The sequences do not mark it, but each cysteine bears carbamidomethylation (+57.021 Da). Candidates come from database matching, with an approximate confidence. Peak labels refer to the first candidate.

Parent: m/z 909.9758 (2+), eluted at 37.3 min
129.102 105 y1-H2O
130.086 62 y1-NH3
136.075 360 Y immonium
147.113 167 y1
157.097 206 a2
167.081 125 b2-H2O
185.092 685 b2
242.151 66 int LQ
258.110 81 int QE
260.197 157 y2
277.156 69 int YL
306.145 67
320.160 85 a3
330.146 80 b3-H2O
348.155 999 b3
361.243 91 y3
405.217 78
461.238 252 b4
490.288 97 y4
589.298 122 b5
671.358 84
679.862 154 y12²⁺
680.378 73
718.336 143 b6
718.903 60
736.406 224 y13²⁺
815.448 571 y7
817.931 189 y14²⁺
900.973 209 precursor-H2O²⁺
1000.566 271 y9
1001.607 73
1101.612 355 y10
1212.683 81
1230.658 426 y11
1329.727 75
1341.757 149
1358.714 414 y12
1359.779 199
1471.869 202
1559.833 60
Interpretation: [+42.0106]-AAYLQETGKPLDETLK
Estimated confidence: confident, 99%
PTMs: acetylation on the N-terminus; Chemical formula: C81H131N19O28; Theoretical neutral mass: 1817.9411 Da; Error: -2.2 ppm; Matched intensity: 85%; Protein match: Annexin A1 (ANXA1, P04083); Position in protein: 82-97; Organism: Homo sapiens; Neutral mass: 1817.937 Da; Order not shown by the fragments: A1-A2, G8-K9, P10-D12

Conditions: This one is from Homo sapiens. Digestion was done with trypsin. The data were collected using HCD fragmentation.